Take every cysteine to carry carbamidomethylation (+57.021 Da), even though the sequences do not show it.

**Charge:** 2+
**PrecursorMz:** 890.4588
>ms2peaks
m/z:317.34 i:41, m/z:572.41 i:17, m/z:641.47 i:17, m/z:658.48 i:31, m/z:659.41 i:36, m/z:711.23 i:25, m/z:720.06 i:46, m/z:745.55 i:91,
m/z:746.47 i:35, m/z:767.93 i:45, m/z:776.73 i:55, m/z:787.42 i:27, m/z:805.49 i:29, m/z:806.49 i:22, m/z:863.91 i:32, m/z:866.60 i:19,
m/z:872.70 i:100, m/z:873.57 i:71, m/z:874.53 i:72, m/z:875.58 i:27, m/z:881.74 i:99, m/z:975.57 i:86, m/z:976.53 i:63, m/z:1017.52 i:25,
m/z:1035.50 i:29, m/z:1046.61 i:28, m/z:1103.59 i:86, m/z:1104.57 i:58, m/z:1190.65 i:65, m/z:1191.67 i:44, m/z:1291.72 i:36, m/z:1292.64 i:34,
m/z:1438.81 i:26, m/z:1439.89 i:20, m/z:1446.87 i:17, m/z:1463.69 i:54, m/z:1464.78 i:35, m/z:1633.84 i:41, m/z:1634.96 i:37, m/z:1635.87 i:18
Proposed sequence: EVIFTSGATESNNIAVK (high, 99%)
Modifications: none | Monoisotopic mass: 1778.9050 Da | Precursor error: -1.1 ppm | Matched intensity: 81% | Bonds covered: 12 of 16 | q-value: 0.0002
Annotated peaks:
* 317.34 = y3
* 572.41 = b5-18
* 641.47 = y6-17
* 658.48 = y6
* 659.41 = b6-18
* 720.06 = y14^2
* 745.55 = y7
* 746.47 = y7 M+1
* 776.73 = y15^2
* 787.42 = b8-18
* 805.49 = b8
* 874.53 = y8
* 875.58 = y8 M+1
* 881.74 = parent-18^2
* 975.57 = y9
* 976.53 = y9 M+1
* 1017.52 = b10-18
* 1035.50 = b10
* 1046.61 = y10
* 1103.59 = y11
* 1104.57 = y11 M+1
* 1190.65 = y12
* 1191.67 = y12 M+1
* 1291.72 = y13
* 1292.64 = y13 M+1
* 1438.81 = y14
* 1439.89 = y14 M+1
* 1446.87 = b14-17
* 1463.69 = b14
* 1464.78 = b14 M+1
* 1633.84 = b16
* 1634.96 = b16 M+1

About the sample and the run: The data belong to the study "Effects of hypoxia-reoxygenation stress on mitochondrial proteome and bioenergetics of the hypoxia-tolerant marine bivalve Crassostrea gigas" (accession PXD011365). Source species: Magallana gigas. Conditions of this sample: material: gill mitochondria; extract: phosphoprotein-enriched mitochondrial proteins. Digested with trypsin. Low-resolution MS/MS; allow 0.5 m/z on fragment masses.